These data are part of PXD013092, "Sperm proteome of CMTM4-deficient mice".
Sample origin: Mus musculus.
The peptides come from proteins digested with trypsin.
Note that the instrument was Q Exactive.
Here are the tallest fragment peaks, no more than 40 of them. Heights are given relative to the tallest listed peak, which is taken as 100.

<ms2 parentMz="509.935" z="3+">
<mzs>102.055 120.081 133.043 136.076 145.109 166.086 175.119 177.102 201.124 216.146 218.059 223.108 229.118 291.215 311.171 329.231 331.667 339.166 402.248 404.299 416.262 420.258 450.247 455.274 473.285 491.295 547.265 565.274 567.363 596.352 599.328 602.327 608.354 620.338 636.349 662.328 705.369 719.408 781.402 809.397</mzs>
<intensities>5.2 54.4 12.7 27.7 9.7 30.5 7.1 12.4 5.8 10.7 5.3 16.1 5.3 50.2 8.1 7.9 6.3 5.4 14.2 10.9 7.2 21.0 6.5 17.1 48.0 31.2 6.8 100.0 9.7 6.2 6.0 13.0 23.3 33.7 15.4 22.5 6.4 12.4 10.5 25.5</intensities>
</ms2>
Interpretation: [iTRAQ4plex]-AFSDPFVEAEK[iTRAQ4plex] [0.99]
Chemical formula: C65[13C]6H106N14[15N]2O21
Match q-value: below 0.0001
Protein: Heat shock 70 kDa protein 4 (Hspa4, Q61316)
Location: 74-84
Protein's organism: Mus musculus
Precursor neutral mass: 1526.783 Da
Residues whose order the peaks leave open: F2-S3
Peak labels: 565.27: b4, 120.08: imm F, 291.22: y1, 473.29: y3-H2O, 620.34: y4, 491.30: y3, 809.40: b6, 662.33: b5, 420.26: y2, 402.25: y2-H2O, 602.33: y4-H2O, 719.41: y5, 216.15: b1, 781.40: a6, 145.11: whole tag, 547.27: b4-H2O, 450.25: b3, 201.12: int(VE-CO), 229.12: int(VE), 102.06: imm E